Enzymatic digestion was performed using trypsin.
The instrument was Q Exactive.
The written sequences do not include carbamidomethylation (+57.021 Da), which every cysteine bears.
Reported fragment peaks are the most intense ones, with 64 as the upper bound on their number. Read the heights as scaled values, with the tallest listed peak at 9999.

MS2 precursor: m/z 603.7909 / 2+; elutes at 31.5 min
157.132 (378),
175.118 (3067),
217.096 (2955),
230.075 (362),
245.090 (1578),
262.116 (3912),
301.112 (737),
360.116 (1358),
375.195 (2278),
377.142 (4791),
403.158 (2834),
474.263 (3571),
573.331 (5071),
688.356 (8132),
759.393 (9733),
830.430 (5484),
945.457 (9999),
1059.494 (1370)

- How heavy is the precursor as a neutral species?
  From (m/z − 1.00728) × 2 we get 1205.567 Da.

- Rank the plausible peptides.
  FNDAADVVAER (confidence 99%)

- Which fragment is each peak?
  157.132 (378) ?,
175.118 (3067) y1,
217.096 (2955) ?,
230.075 (362) internal ND,
245.090 (1578) b2-NH3,
262.116 (3912) b2,
301.112 (737) internal NDA,
360.116 (1358) b3-NH3,
375.195 (2278) y3,
377.142 (4791) b3,
403.158 (2834) ?,
474.263 (3571) y4,
573.331 (5071) y5,
688.356 (8132) y6,
759.393 (9733) y7,
830.430 (5484) y8,
945.457 (9999) y9,
1059.494 (1370) y10

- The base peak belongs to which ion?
  Assignment for m/z 945.457: y9, i.e. the last 9 residues (DAADVVAER), charge 1+.

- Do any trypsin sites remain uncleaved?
  No, none.

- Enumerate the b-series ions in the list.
  b2 and b3.